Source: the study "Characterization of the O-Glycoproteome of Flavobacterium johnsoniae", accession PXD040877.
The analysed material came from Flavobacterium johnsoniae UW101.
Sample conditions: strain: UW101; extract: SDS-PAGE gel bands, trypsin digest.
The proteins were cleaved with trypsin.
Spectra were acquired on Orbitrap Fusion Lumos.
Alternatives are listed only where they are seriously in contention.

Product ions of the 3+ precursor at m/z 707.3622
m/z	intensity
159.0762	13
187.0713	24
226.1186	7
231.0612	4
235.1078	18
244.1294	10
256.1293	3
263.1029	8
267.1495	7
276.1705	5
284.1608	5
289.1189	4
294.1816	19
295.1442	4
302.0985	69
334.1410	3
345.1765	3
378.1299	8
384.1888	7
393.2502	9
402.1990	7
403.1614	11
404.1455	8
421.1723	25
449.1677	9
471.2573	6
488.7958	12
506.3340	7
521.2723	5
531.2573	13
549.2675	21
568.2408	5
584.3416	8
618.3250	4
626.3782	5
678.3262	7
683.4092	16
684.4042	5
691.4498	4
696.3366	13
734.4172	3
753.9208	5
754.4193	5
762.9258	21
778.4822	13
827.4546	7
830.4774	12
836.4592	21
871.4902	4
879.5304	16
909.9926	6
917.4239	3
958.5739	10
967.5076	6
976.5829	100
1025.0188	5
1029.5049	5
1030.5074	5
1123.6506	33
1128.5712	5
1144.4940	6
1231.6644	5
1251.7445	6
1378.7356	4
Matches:
- ADDFFGTDKFPTSK(cam)LVFK (confidence 0.90)
PTMs: carbamidomethylation on K14
Chemical formula: C100H146N22O29
Matched intensity: 77%
Bonds covered: 15 of 17
Source protein: Lipid/polyisoprenoid-binding YceI-like domain-containing protein (Fjoh_4888, A5FA81)
Position in protein: 94-111
Precursor neutral mass: 2119.065 Da
Order not fixed by the main ion series: T7-D8, F17-K18
Fragment annotation:
* 159.08 = a2
* 187.07 = b2
* 231.06 = internal DD
* 235.11 = internal DF-CO
* 244.13 = internal DK
* 263.10 = internal DF
* 267.15 = internal FF-CO
* 276.17 = y2-H2O
* 294.18 = y2
* 295.14 = internal FF
* 302.10 = b3
* 345.18 = internal TDK
* 378.13 = internal DDF
* 393.25 = y3
* 402.20 = internal GTDK
* 421.17 = a4
* 449.17 = b4
* 471.26 = internal PTSK(cam)
* 488.80 = y8++
* 506.33 = y4
* 584.34 = internal PTSK(cam)L
* 626.38 = y10++
* 683.41 = internal PTSK(cam)LV
* 691.45 = y5
* 734.42 = y12++
* 753.92 = y13-H2O++
* 754.42 = y13-NH3++
* 762.93 = y13++
* 778.48 = y6
* 827.45 = y14-H2O++
* 836.46 = y14++
* 879.53 = y7
* 909.99 = y15++
* 958.57 = y8-H2O
* 967.51 = y16++
* 976.58 = y8
* 1025.02 = y17++
* 1123.65 = y9
* 1144.49 = b10
* 1251.74 = y10